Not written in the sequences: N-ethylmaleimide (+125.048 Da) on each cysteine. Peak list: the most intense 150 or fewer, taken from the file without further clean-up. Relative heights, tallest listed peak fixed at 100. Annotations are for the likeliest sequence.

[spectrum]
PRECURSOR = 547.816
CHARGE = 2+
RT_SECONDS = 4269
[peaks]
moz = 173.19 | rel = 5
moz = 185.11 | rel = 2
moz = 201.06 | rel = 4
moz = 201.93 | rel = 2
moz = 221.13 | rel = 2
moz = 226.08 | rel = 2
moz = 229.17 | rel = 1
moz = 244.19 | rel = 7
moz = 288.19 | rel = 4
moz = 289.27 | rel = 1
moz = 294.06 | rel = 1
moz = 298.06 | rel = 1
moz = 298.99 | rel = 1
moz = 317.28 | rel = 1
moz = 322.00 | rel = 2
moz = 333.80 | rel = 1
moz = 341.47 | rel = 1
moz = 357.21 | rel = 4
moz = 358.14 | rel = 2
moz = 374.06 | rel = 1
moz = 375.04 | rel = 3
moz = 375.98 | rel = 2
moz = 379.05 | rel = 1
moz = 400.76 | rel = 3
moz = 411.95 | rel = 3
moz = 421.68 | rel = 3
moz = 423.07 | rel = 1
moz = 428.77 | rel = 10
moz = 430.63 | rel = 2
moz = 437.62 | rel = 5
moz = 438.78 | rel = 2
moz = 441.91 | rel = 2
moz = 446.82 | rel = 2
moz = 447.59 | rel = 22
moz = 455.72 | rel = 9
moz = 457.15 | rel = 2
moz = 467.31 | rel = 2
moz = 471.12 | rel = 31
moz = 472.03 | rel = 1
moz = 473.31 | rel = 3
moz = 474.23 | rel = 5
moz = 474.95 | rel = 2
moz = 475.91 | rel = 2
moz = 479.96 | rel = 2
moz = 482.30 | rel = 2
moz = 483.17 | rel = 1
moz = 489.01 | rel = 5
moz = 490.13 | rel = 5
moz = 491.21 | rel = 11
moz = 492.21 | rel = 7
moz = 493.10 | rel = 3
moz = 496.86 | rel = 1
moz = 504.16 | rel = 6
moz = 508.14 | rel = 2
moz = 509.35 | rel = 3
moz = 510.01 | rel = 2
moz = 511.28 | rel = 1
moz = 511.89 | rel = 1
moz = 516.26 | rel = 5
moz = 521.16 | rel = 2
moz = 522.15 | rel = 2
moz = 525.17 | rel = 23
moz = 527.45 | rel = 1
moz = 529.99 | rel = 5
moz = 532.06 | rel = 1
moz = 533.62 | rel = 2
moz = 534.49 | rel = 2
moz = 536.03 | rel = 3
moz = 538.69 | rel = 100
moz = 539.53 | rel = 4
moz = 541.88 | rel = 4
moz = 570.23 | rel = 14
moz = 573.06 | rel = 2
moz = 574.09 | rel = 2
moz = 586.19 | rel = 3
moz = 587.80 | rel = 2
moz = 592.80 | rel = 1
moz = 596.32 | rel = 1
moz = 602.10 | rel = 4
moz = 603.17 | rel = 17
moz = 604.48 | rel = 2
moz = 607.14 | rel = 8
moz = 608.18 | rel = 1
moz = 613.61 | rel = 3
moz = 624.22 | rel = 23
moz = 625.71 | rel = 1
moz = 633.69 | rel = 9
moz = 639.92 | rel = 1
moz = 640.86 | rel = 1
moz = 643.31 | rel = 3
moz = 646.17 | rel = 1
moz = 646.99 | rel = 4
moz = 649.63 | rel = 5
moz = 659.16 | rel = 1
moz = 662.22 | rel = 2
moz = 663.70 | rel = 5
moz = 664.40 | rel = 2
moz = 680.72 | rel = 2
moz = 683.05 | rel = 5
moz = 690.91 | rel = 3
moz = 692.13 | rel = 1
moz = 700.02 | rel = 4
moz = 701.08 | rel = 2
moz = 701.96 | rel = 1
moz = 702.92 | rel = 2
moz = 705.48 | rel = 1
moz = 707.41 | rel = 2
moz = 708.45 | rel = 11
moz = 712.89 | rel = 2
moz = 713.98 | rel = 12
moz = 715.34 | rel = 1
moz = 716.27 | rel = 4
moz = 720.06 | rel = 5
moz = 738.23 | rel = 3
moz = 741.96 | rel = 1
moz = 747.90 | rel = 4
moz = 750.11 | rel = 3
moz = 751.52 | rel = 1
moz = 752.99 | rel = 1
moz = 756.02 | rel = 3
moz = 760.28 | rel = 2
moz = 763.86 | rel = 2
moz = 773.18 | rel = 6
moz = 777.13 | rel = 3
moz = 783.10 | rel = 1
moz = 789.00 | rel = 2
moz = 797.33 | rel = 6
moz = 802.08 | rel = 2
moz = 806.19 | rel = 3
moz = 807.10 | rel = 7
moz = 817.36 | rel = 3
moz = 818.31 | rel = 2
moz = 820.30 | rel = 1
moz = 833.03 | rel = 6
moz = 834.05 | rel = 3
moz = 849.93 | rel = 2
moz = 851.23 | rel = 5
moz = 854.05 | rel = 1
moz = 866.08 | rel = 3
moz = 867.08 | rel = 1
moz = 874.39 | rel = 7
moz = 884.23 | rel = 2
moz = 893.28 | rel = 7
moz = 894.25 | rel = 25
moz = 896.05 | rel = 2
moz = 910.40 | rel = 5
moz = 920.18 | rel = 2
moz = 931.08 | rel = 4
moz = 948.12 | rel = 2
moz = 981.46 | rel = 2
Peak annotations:
322.00	b3
357.21	y3
428.77	y8-H2O^2+
504.16	y4
538.69	precursor-H2O^2+
603.17	y5
716.27	y6
738.23	b7
851.23	b8
874.39	y8
Proposed peptide: YGTGLVFLPK
Confidence: secure
Close rivals: nothing close
Mods: none
Calculated monoisotopic mass: 1093.6172 Da
Explained intensity: 23%
Bond coverage: 7 of 9
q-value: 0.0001
Neutral mass: 1093.617 Da

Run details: The protease used was trypsin. Data were collected with CID fragmentation on Orbitrap Fusion Lumos. Fragments were measured at unit resolution, so match them within 0.5 m/z.